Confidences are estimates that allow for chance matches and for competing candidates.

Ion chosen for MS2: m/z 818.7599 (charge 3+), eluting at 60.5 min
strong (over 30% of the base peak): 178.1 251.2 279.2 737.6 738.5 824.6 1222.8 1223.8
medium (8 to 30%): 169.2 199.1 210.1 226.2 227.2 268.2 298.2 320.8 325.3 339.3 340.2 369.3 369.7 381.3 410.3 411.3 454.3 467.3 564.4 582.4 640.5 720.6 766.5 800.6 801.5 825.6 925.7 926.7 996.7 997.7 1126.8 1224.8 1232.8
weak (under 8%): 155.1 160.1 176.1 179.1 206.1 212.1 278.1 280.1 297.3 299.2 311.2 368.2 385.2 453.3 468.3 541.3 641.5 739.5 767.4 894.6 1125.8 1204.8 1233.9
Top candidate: GAPVQESPQPGLAPEATSPPASPLR (0.99)
Modifications: none
Elemental formula: C107H172N30O36
Theoretical neutral mass: 2453.2551 Da
Precursor mass error: +1.1 ppm
Bonds covered: 13 of 24
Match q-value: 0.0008
Neutral mass: 2453.258 Da
Assigned peaks:
m/z 640.5: y6
m/z 320.8: y6++
m/z 737.6: y7
m/z 824.6: y8
m/z 925.7: y9
m/z 996.7: y10
m/z 1125.8: y11
m/z 1222.8: y12
m/z 226.2: b3
m/z 325.3: b4
m/z 453.3: b5
m/z 582.4: b6
m/z 766.5: b8
m/z 894.6: b9
m/z 1232.8: b13
m/z 720.6: y7-NH3
m/z 564.4: b6-H2O
m/z 641.5: y6 iso1
m/z 738.5: y7 iso1
m/z 825.6: y8 iso1
m/z 926.7: y9 iso1
m/z 997.7: y10 iso1
m/z 1223.8: y12 iso1
m/z 1233.9: b13 iso1

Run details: Protein cleavage by trypsin. Dissociation method: HCD. Low-resolution MS/MS; allow 0.5 m/z on fragment masses.